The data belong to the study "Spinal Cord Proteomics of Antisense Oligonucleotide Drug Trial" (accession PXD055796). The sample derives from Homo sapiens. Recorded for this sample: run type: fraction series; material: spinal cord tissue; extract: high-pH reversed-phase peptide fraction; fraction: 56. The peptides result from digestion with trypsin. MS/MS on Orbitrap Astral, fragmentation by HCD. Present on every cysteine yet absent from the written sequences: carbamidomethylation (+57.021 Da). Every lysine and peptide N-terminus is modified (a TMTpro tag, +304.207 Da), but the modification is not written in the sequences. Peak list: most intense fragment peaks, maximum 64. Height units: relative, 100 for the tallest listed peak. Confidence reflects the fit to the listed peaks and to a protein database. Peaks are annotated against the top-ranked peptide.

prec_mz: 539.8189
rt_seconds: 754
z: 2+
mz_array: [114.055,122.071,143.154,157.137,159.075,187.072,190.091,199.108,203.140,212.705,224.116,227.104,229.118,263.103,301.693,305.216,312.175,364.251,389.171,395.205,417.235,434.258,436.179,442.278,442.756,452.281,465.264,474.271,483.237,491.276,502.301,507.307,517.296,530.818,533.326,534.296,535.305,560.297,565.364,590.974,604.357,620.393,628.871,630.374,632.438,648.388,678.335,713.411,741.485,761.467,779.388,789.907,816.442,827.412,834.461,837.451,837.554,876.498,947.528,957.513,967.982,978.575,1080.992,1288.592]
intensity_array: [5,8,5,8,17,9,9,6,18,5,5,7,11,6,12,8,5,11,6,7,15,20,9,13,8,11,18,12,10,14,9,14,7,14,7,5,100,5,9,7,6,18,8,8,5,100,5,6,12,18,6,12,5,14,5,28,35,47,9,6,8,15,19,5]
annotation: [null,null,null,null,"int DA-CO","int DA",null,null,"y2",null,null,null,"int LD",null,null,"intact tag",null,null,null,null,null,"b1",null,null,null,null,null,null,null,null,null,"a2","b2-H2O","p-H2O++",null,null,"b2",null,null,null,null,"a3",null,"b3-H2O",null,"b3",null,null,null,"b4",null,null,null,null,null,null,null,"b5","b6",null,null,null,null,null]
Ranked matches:
  ETLLDAI 0.98
Modified residues: only the fixed ones; Chemical formula: C42[13C]7H84N8[15N]2O16; Explained intensity: 48%; Backbone bonds with an ion: 6 of 6; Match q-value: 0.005; Neutral mass: 1077.623 Da; Specificity: one end was not made by the enzyme; Order taken from the database: none